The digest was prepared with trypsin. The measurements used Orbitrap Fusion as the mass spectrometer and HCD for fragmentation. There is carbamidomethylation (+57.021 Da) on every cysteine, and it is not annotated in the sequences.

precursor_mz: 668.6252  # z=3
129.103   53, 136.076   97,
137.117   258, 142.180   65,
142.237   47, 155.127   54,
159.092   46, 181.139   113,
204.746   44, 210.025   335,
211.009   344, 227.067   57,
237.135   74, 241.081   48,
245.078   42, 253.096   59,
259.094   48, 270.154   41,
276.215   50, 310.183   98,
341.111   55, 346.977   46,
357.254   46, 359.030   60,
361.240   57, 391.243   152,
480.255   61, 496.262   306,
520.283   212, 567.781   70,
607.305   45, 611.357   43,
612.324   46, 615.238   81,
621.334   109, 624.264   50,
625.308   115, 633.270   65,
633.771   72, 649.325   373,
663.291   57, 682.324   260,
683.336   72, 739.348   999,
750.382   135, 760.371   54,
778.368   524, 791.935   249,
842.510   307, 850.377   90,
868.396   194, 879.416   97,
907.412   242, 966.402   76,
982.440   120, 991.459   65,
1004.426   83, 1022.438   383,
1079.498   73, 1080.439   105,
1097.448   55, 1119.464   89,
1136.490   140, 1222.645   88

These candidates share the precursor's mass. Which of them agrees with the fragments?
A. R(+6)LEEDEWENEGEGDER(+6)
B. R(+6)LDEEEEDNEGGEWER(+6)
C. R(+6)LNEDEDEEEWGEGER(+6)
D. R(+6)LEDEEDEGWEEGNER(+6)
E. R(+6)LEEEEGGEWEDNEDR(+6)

R(+6)LDEEEEDNEGGEWER(+6), listed as B. The b and y ion matches total 5 for A, 18 for B, 7 for C, 9 for D and 2 for E.

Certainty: almost certain, 99%
Assignments: 159.09 Imm-W, 181.14 y(1), 227.07 int(DE-H2O), 241.08 int(EE-H2O), 245.08 int(DE), 259.09 int(EE), 276.22 b(2), 310.18 y(2), 391.24 b(3), 496.26 y(3), 520.28 b(4), 621.33 a(5), 624.26 b(10)-H2O²⁺, 625.31 y(4), 633.27 b(10)²⁺, 633.77 b(10)²⁺ isotope, 649.33 b(5), 682.32 y(5), 739.35 y(6), 760.37 b(6)-H2O, 778.37 b(6), 850.38 y(7)-H2O, 868.40 y(7), 879.42 a(7), 907.41 b(7), 982.44 y(8), 1004.43 b(8)-H2O, 1022.44 b(8), 1080.44 y(9)-NH3, 1097.45 y(9), 1119.46 b(9)-NH3, 1136.49 b(9)